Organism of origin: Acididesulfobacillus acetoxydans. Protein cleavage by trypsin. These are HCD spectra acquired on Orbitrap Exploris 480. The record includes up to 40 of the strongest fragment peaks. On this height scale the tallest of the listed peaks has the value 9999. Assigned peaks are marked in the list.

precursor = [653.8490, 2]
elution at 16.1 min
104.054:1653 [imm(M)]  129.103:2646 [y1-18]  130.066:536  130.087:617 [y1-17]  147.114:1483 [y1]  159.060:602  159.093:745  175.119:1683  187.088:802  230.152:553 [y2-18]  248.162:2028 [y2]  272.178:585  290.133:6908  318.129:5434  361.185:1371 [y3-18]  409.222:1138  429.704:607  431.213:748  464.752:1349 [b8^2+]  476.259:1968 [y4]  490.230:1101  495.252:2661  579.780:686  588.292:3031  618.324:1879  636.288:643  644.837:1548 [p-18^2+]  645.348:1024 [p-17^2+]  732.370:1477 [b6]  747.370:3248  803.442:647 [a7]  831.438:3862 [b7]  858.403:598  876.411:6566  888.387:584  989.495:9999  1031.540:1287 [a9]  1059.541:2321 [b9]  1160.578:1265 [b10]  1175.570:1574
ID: EFIRGEVPMTK [99%]
Modifications: none | Formula: C58H95N15O17S | Calculated mass: 1305.6751 Da | Precursor mass error: +6.4 ppm | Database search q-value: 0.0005 | Source protein: Cobalt-precorrin-7 (C15)-methyltransferase [decarboxylating]/trimethylsulfonium-tetrahydrofolate N-methyltransferase (DEACI_2573, A0A8S0WGH9)
Probably mixed in: MWLEEKEGER (2+, m/z 653.81): y1 175.119, b2 318.129, b3 431.213, y4 490.230, y5 618.324, y6 747.370, y7 876.411, y8 989.495, y9 1175.570